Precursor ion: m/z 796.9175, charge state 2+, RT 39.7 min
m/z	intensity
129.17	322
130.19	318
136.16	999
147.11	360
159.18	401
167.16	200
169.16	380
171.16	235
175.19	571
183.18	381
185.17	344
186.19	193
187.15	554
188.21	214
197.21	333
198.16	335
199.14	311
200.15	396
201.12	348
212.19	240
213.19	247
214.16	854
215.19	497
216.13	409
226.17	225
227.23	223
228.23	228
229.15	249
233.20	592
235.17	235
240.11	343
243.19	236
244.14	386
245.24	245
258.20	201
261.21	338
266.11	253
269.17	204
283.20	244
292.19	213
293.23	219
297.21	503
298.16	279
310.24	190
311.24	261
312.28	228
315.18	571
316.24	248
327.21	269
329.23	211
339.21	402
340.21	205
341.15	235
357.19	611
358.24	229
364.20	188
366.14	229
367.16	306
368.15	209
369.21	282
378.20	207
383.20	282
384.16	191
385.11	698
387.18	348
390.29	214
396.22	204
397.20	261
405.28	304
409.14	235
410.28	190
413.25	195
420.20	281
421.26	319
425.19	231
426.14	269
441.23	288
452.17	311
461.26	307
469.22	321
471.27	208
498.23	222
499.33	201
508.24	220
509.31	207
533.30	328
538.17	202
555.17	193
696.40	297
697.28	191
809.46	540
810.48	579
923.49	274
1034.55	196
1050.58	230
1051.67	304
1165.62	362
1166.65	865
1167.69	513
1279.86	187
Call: VNTIDQILYQTER
Reliability: 0.99
Could also be: -
Modifications: none
Chemical formula: C69H113N19O24
Theoretical neutral mass: 1591.8206 Da
Precursor mass error: -0.1 ppm
Matched intensity: 18%
Protein's organism: Apis mellifera
Neutral mass: 1591.820 Da
Assigned peaks: 136.16 (Imm-Y); 214.16 (b2); 175.19 (y1); 315.18 (b3); 809.46 (y6); 297.21 (b3-H2O); 1165.62 (y9); 533.30 (y4); 405.28 (y3); 696.40 (y5); 1050.58 (y8)

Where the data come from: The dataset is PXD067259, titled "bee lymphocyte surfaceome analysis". Organism(s): Apis mellifera. The sample: material: hemocytes; extract: cell-surface tryptic shaving peptides. Proteolytic enzyme: trypsin. Instrument: Orbitrap Exploris 240, HCD. Fragment m/z values are accurate only to about 0.5.